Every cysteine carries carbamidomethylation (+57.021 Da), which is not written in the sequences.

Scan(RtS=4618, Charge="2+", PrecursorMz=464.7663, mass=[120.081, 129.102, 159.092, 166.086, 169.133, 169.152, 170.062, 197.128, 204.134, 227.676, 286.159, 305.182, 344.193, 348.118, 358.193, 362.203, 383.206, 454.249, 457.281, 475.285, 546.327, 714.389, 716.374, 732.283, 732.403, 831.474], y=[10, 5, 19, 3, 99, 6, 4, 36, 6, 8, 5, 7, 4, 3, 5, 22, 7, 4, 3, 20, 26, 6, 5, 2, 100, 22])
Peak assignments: y2+ +GK = 204.134, y3+ +T = 305.182, y4+ +G = 362.203, y5+ +I = 475.285, y6+ +A = 546.327, y7+ +W = 732.403, y8+ +V = 831.474, b2+ +PV = 197.128, b3+ +W = 383.206, b4+ +A = 454.249, y1-H2O+ = 129.102, y4-H2O+ = 344.193, y5-H2O+ = 457.281, y7-H2O+ = 714.389, y7-NH3++ = 358.193, a2+ = 169.133, immonium W = 159.092
Suggested sequence: PVWAIGTGK
Confidence: 99%
Modifications: none | Theoretical neutral mass: 927.5178 Da | Share of listed intensity explained: 90% | Backbone bonds with an ion: 7 of 8 | Residues whose order the peaks leave open: G8-K9

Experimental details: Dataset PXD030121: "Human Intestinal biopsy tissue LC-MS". The sample was prepared from Homo sapiens. The digestion used trypsin. Spectra were acquired by HCD fragmentation; the instrument was Orbitrap Exploris 480.